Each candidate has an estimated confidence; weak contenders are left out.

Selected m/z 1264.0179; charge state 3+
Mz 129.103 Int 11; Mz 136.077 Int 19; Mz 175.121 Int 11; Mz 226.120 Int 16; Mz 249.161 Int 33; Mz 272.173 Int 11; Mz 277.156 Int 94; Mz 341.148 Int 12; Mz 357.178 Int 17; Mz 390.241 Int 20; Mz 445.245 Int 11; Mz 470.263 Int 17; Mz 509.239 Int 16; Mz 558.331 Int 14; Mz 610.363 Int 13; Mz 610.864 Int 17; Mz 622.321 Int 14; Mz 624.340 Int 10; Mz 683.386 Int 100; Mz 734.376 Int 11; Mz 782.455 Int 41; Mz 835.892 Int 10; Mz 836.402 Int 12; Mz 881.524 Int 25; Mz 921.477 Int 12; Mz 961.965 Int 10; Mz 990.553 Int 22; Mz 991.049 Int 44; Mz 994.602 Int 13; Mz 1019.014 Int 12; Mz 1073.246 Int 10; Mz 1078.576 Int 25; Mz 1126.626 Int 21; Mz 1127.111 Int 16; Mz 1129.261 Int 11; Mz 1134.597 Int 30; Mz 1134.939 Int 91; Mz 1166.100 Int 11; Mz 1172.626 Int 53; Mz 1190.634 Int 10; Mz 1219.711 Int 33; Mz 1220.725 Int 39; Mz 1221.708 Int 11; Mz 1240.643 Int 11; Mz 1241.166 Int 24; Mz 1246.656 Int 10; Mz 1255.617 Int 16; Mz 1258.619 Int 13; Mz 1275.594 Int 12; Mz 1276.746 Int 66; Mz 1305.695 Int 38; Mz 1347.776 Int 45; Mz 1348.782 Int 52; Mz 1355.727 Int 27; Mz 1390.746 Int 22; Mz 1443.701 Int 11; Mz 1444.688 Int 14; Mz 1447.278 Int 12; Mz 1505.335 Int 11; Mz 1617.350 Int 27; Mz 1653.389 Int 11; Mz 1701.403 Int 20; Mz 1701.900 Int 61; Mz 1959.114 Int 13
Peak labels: 175.12 y1 | 272.17 y2 | 683.39 y6 | 782.46 y7 | 881.52 y8 | 994.60 y9 | 1219.71 y11 | 610.36 y11^2 | 1276.75 y12 | 1347.78 y13 | 990.55 y19^2 | 277.16 b2 | 390.24 b3 | 558.33 b5 | 249.16 a2 | 226.12 int. AGP | 341.15 int. PQD | 357.18 int. QDL | 509.24 int. PAPQD | 622.32 int. PAPQDL | 624.34 int. PQDLAV | 136.08 immonium Y | 610.86 y11^2 M+1 | 991.05 y19^2 M+1 | 1220.73 y11 M+1 | 1348.78 y13 M+1
Interpretation: YLLPAPQDLAVETQGVDPEVATIAGPQLVVPVTNPR with a sodium ion in place of a proton (+21.982 Da) (unlocalised)
Probability: 40%

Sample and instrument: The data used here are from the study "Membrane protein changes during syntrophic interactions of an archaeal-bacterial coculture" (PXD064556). Species listed for the study: Nitratidesulfovibrio vulgaris str. Hildenborough and Methanococcus maripaludis S2. The sample: material: whole cells; medium: CCMA medium, anaerobic, 37 °C; time: stationary phase. Protease for the digest: trypsin. Instrument: Orbitrap Exploris 480, HCD.